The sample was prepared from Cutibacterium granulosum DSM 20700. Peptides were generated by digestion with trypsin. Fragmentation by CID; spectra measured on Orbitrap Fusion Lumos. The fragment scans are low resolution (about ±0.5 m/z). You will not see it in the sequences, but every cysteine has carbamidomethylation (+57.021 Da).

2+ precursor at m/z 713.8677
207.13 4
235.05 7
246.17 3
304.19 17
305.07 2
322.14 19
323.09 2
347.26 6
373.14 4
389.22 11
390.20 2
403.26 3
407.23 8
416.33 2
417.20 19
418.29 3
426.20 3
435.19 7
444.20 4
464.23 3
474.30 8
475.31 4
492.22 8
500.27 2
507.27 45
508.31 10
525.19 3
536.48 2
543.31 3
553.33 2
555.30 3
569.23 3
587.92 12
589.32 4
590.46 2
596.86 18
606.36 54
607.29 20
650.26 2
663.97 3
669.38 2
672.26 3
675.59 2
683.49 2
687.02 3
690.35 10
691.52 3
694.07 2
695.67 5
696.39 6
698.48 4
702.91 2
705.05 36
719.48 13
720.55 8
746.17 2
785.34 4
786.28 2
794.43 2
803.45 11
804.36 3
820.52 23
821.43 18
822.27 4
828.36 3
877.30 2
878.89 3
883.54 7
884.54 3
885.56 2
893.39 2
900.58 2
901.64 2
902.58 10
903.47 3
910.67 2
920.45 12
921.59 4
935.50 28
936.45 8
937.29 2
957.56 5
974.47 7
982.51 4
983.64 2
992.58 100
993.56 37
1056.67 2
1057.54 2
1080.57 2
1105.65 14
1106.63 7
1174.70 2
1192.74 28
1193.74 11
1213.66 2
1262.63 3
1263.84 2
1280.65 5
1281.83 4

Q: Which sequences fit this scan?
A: YASLGDTIVCTVK
Certainty: very high, 99%

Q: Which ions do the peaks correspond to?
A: y2 (246.17), y3 (347.26), y4 (507.27), y5 (606.36), y6 (719.48), y7 (820.52), y8 (935.50), y9 (992.58), y10 (1105.65), y11 (1192.74), y11++ (596.86), b2 (235.05), b3 (322.14), b4 (435.19), b5 (492.22), b9 (920.45), b10 (1080.57), b12 (1280.65), y9-H2O (974.47), y11-H2O (1174.70), y11-H2O++ (587.92), b3-H2O (304.19), b4-H2O (417.20), b5-H2O (474.30), b7-H2O (690.35), b9-H2O (902.58), b12-H2O (1262.63), a2 (207.13), a4 (407.23), a5 (464.23), b8-H2O or y7-NH3 (803.45), p-H2O++ (705.05), b4-H2O iso1 (418.29), y4 iso1 (508.31), b7-H2O iso1 (691.52), y6 iso1 (720.55), b9-H2O iso1 (903.47), b9 iso1 (921.59), y8 iso1 (936.45), y9 iso1 (993.56), y10 iso1 (1106.63), y11 iso1 (1193.74), b12 iso1 (1281.83)